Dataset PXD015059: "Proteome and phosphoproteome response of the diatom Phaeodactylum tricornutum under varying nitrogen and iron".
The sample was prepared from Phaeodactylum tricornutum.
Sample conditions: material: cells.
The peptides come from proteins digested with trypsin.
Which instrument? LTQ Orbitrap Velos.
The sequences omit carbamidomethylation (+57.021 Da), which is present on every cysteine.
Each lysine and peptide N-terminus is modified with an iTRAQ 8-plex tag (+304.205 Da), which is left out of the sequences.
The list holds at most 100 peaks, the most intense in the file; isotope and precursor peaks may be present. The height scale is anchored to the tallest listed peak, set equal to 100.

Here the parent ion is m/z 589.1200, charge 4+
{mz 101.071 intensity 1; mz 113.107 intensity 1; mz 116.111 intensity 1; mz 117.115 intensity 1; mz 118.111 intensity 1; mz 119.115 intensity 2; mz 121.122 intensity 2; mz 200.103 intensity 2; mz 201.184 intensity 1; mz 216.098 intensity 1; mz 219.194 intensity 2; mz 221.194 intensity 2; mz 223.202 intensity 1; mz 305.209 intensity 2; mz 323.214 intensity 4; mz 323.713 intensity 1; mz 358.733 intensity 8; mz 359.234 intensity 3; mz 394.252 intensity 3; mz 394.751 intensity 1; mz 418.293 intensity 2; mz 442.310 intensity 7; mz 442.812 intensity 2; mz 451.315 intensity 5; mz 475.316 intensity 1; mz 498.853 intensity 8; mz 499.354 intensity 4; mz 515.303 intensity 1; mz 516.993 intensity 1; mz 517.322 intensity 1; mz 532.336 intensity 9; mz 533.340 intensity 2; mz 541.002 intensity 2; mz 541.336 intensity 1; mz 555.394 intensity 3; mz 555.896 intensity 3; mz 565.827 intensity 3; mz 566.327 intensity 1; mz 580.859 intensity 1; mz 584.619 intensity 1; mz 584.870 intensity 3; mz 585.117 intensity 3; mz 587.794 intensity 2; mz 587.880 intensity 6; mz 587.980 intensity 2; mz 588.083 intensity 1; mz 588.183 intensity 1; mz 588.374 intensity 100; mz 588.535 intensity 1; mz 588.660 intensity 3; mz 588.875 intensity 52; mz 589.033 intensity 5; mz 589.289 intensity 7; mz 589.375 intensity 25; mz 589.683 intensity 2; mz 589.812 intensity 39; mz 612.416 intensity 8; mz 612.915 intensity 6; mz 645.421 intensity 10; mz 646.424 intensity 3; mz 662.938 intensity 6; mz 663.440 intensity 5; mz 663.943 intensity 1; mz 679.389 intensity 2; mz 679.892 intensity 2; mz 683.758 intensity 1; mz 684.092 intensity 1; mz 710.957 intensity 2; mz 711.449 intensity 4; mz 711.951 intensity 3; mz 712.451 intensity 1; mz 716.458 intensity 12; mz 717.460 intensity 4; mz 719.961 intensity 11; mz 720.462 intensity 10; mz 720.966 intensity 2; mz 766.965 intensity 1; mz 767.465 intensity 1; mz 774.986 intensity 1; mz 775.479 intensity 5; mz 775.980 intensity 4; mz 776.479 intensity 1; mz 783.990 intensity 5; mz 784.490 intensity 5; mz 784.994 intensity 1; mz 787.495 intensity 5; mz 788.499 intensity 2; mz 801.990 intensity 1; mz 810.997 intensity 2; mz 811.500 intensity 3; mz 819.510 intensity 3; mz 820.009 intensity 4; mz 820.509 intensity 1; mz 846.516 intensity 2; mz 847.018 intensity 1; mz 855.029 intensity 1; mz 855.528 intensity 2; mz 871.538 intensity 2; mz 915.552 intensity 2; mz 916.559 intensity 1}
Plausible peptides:
1. GLGLAAQNTNLLKK: secure, 99%
Precursor mass error: -4.8 ppm; Matched intensity: 41%; Bond coverage: 12 of 13; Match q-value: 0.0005; From protein: Large ribosomal subunit protein uL5c (rpl5, A0T0J1); Residues: 57-70; Observed mass: 2352.451 Da
Labelled peaks: {"101.07": "imm(Q)", "113.11": "reporter", "116.11": "reporter", "117.12": "reporter", "118.11": "reporter", "119.12": "reporter", "121.12": "reporter", "200.10": "internal AQ", "216.10": "internal NT", "305.21": "cleaved tag", "442.31": "y2 2+", "442.81": "y2 2+ M+1", "451.32": "y1", "475.32": "b2", "498.85": "y3 2+", "499.35": "y3 2+ M+1", "532.34": "b3", "533.34": "b3 M+1", "555.39": "y4 2+", "555.90": "y4 2+ M+1", "584.62": "prec-H2O 4+", "584.87": "prec-H2O 4+ M+1", "585.12": "prec-H2O 4+ M+2", "612.42": "y5 2+", "612.92": "y5 2+ M+1", "645.42": "b4", "646.42": "b4 M+1", "662.94": "y6 2+", "663.44": "y6 2+ M+1", "663.94": "y6 2+ M+2", "710.96": "y7-H2O 2+", "711.45": "y7-NH3 2+", "711.95": "y7-NH3 2+ M+1", "712.45": "y7-NH3 2+ M+2", "716.46": "b5", "717.46": "b5 M+1", "719.96": "y7 2+", "720.46": "y7 2+ M+1", "720.97": "y7 2+ M+2", "774.99": "y8-H2O 2+", "775.48": "y8-NH3 2+", "775.98": "y8-NH3 2+ M+1", "776.48": "y8-NH3 2+ M+2", "783.99": "y8 2+", "784.49": "y8 2+ M+1", "784.99": "y8 2+ M+2", "787.50": "b6", "788.50": "b6 M+1", "811.00": "y9-NH3 2+", "811.50": "y9-NH3 2+ M+1", "819.51": "y9 2+", "820.01": "y9 2+ M+1", "820.51": "y9 2+ M+2", "846.52": "y10-NH3 2+", "847.02": "y10-NH3 2+ M+1", "855.03": "y10 2+", "855.53": "y10 2+ M+1", "915.55": "b7", "916.56": "b7 M+1"}